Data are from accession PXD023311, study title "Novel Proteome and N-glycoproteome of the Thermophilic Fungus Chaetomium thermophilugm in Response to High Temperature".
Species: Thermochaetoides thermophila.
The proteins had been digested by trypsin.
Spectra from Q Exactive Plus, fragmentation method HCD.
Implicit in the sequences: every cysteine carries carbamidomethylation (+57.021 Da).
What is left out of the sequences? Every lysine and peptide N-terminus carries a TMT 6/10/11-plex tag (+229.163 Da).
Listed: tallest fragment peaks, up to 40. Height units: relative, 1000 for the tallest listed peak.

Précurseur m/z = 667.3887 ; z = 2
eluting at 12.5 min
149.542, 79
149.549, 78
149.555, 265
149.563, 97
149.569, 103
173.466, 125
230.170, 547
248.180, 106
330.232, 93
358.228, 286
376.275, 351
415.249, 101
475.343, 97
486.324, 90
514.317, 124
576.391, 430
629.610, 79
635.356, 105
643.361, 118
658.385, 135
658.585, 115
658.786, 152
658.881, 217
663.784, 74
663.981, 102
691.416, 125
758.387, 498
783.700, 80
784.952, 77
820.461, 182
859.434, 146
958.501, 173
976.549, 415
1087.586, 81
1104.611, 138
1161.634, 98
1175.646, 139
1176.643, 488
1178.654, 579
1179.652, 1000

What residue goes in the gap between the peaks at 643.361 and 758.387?
For a gap of 115.026, the match is aspartate (D), with residue mass 115.027.

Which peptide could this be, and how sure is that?
* QGVEDTVK, probability 0.99

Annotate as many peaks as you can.
230.170 cleaved tag, 758.387 b5+, 576.391 y3+, 976.549 y7+, 376.275 y1+, 358.228 b1+, 658.881 prec-NH3++, 820.461 y5+, 958.501 b7+, 859.434 b6+, 658.385 prec-H2O++, 691.416 y4+, 514.317 b3+, 643.361 b4+, 415.249 b2+, 475.343 y2+, 330.232 a1+, 486.324 a3+

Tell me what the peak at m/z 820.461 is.
mz=820.461; ion=y5+; description=the last 5 residues (EDTVK), charge 1+

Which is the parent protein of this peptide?
NAD-dependent epimerase/dehydratase domain-containing protein (CTHT_0041370, G0SA86, Chaetomium thermophilum), residues 135 to 142.

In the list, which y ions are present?
y1, y2, y3, y4, y5 and y7.

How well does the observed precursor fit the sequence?
Since the calculated m/z is 667.3900, the error works out to -2.0 ppm.